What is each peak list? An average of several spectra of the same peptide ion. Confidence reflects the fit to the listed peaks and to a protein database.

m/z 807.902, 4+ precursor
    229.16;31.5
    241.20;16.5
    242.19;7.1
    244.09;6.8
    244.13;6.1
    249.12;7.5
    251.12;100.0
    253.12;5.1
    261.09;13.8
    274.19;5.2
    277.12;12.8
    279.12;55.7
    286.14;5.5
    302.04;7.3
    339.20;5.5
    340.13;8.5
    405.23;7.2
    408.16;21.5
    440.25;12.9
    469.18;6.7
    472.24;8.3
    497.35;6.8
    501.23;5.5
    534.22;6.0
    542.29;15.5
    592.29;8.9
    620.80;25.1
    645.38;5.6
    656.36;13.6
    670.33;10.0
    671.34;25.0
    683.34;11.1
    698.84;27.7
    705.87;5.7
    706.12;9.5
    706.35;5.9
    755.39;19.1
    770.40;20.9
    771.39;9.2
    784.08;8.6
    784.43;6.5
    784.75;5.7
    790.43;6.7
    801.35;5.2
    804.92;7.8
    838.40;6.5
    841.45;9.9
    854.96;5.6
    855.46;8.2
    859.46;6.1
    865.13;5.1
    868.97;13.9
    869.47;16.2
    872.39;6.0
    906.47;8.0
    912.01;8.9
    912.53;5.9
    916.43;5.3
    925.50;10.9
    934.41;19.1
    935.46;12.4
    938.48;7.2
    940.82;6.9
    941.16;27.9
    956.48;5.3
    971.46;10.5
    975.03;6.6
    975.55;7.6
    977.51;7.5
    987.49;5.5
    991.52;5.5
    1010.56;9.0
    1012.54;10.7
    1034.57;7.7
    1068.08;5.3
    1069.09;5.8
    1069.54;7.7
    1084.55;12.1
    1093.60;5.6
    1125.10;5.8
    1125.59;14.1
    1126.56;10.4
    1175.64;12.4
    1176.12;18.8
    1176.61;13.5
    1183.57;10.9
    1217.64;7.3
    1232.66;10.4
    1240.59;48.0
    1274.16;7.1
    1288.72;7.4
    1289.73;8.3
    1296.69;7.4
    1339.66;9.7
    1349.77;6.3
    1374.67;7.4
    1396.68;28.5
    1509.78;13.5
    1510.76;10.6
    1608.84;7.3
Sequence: MFEPMELTN(deam)DAVIKVIGVGGGGGNAVEHMVR
Assignment confidence: 99%
Lower-ranked matches: none
Modified residues: deamidation on N9
Theoretical neutral mass: 3227.5777 Da
Organism: Escherichia coli
Peaks accounted for: 242.19 internal IK | 249.12 internal FE-CO | 251.12 a2 | 261.09 internal ME | 274.19 y2 | 277.12 internal FE | 279.12 b2 | 286.14 internal DAV | 405.23 y3 | 408.16 b3 | 542.29 y4 | 592.29 y12(2+) | 620.80 y13(2+) | 670.33 y14(2+) | 671.34 y5 | 698.84 y15(2+) | 706.12 y28(4+) | 755.39 y16(2+) | 770.40 y6 | 771.39 y6+i | 804.92 y17(2+) | 841.45 y7 | 865.13 y26(3+) | 868.97 y18(2+) | 869.47 y18(2+)+i | 925.50 y19(2+) | 938.48 y8-NH3 | 941.16 y28(3+) | 975.03 y20(2+) | 975.55 y20(2+)+i | 1010.56 y21(2+) | 1068.08 y22(2+) | 1069.54 y10 | 1125.59 y23(2+) | 1126.56 y11 | 1176.12 y24(2+) | 1176.61 y24(2+)+i | 1183.57 y12 | 1232.66 y25(2+) | 1240.59 y13 | 1339.66 y14 | 1396.68 y15 | 1509.78 y16 | 1510.76 y16+i | 1608.84 y17

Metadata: Taxon: Escherichia coli. Precursors were fragmented using HCD.